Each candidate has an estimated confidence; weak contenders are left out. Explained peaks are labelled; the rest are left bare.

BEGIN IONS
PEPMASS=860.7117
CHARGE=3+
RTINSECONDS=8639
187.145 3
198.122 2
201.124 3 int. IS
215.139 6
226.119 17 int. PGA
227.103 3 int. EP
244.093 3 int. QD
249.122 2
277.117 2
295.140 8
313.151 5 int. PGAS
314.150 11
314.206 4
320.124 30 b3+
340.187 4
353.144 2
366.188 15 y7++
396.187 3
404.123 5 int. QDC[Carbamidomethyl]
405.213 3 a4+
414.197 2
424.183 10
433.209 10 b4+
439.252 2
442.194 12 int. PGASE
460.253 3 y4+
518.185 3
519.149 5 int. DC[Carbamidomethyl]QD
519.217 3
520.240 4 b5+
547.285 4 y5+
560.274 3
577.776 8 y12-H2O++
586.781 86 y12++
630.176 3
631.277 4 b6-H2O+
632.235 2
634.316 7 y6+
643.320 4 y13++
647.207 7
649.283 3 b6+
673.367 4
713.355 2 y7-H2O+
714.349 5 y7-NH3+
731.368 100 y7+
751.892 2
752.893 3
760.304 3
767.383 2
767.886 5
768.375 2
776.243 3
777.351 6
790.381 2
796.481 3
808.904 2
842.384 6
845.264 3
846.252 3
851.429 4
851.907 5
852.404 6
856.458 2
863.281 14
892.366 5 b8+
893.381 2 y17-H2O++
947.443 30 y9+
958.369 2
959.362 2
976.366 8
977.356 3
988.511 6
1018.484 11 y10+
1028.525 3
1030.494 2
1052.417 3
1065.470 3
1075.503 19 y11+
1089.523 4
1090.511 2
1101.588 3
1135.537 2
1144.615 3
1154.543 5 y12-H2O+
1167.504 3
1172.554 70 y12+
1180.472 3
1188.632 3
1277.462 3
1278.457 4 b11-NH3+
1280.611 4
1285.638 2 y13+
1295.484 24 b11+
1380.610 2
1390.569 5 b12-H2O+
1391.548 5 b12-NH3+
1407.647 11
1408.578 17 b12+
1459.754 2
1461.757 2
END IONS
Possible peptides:
* DGFISEQDC[Carbamidomethyl]QDLPGASEPSSGVER (near certain, 99%)
Precursor error: +2.0 ppm | Backbone bonds with an ion: 14 of 23 | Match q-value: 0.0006 | Residues whose order the peaks leave open: D1-F3, Q7-D8, C9-D11, S16-E17, G21-R24

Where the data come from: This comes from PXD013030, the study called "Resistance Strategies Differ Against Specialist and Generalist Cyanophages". Sample details: organism: Synechococcus; treatment: cyanophage infection. The protein sample was treated with trypsin for digestion. The measurements used Q Exactive as the mass spectrometer and HCD for fragmentation.